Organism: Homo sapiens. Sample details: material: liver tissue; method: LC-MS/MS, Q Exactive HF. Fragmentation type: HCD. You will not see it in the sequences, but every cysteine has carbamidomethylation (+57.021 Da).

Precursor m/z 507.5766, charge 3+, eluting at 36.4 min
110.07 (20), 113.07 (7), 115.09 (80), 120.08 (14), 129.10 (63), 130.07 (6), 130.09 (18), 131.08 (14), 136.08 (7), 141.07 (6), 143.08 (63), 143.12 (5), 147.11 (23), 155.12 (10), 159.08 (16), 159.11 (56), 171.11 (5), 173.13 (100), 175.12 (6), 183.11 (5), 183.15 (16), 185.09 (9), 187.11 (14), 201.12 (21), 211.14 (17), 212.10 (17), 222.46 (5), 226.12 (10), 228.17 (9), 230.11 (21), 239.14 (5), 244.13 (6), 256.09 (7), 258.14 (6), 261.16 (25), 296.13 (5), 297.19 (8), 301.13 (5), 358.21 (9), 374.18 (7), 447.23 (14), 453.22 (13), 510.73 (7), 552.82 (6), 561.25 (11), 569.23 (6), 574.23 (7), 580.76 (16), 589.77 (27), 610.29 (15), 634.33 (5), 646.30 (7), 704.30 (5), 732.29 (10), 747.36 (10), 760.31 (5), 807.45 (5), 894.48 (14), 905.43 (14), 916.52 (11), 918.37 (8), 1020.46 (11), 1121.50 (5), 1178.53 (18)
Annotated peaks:
y(1): 147.11
y(2): 261.16
y(2)(2+): 131.08
y(3): 447.23
y(4): 610.29
y(5): 747.36
y(5)(2+): 374.18
y(7): 905.43
y(7)(2+): 453.22
y(8): 1020.46
y(8)(2+): 510.73
y(9): 1121.50
y(9)(2+): 561.25
y(10): 1178.53
y(10)(2+): 589.77
y(11)(2+): 646.30
b(2): 143.08
b(3): 230.11
y(1)-H2O: 129.10
y(1)-NH3: 130.09
y(2)-NH3: 244.13
y(10)-H2O(2+): 580.76
b(3)-H2O: 212.10
a(2): 115.09
int(AS-H2O): 141.07
int(LG-CO): 143.12
int(AS): 159.08
int(LG): 171.11
int(SL-CO): 173.13
int(SL-H2O): 183.11
int(SL): 201.12
int(SLG): 258.14
int(GTH): 296.13
int(HY): 301.13
imm. H: 110.07
imm. Y: 136.08
Candidates, best first:
- AASLGTDGTHYWNK (prob. 99%)
PTMs: none
Calculated mass: 1519.7056 Da
Explained intensity: 71%
Bond coverage: 11 of 13
From protein: Dihydropyrimidinase (DPYS, Q14117)
Observed mass: 1519.708 Da